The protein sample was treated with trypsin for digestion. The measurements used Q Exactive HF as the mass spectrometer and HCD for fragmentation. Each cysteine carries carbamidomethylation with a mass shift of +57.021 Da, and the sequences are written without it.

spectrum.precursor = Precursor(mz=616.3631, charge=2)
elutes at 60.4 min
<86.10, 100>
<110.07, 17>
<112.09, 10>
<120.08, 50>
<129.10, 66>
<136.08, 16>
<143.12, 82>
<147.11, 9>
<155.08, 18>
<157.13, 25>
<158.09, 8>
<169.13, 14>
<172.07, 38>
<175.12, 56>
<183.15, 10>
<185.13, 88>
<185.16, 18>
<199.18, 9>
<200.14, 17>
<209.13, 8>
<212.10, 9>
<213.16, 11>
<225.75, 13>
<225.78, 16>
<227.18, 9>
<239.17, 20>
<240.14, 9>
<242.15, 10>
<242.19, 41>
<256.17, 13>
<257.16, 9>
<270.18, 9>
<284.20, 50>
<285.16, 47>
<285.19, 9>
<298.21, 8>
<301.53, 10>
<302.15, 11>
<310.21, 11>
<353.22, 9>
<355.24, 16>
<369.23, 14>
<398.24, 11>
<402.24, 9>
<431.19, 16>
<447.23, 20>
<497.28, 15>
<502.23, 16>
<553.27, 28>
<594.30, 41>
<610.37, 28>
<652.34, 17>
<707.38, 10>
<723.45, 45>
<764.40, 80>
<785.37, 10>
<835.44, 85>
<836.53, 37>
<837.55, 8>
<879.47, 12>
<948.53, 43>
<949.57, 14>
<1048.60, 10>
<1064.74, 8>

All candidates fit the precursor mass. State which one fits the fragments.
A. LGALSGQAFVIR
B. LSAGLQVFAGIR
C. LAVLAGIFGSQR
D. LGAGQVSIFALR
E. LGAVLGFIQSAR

Option C. b and y ions with a match: 3 for A, 1 for B, 9 for C, 2 for D and 2 for E.

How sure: 99%
Marked peaks: 86.10 -> immonium L/I, 112.09 -> immonium R-NH3, 120.08 -> immonium F, 157.13 -> a2, 158.09 -> y1-NH3, 175.12 -> y1, 185.13 -> b2, 185.16 -> int VL-CO, 213.16 -> int VL, 242.15 -> int LAG, 284.20 -> b3, 355.24 -> int AVLA, 447.23 -> y4, 594.30 -> y5, 707.38 -> y6, 764.40 -> y7, 835.44 -> y8, 948.53 -> y9